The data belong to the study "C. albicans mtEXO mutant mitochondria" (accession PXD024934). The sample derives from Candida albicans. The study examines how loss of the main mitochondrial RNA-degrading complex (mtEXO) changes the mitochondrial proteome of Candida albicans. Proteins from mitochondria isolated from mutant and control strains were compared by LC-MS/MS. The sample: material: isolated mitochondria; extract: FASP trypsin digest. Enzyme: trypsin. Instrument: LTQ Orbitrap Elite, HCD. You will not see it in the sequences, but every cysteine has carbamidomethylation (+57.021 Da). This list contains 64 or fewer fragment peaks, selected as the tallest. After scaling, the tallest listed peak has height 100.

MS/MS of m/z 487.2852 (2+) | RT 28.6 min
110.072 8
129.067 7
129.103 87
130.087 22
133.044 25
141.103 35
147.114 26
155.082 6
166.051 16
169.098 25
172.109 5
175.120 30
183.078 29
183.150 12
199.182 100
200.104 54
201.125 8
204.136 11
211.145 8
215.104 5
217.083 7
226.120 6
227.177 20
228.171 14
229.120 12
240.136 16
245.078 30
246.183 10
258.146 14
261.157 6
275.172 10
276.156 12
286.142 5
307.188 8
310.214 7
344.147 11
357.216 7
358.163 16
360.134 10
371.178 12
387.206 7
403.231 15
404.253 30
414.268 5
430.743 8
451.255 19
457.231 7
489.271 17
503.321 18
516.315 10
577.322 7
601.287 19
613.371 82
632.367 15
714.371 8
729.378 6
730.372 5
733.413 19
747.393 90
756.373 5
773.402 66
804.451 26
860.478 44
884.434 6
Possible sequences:
1. ILDEVKEK (99%)
PTMs: none
Chemical formula: C43H76N10O15
Monoisotopic mass: 972.5492 Da
Precursor error: +6.9 ppm
Share of listed intensity explained: 42%
Bonds covered: 7 of 7
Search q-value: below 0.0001
From protein: Heat shock protein 60, mitochondrial (HSP60, O74261)
Species: Candida albicans
Stretches of unproven order: none
Annotated peaks: a2 = 199.182; y6 = 747.393; y1-H2O = 129.103; y7 = 860.478; y3 = 404.253; y1 = 147.114; y1-NH3 = 130.087; b2 = 227.177; y4 = 503.321; internal LDE = 358.163; y5 = 632.367; y2-H2O = 258.146; y2 = 276.156; internal DEV = 344.147; y7²⁺ = 430.743; internal EVK = 357.216; internal LDEV = 457.231; y6-H2O = 729.378; y6-NH3 = 730.372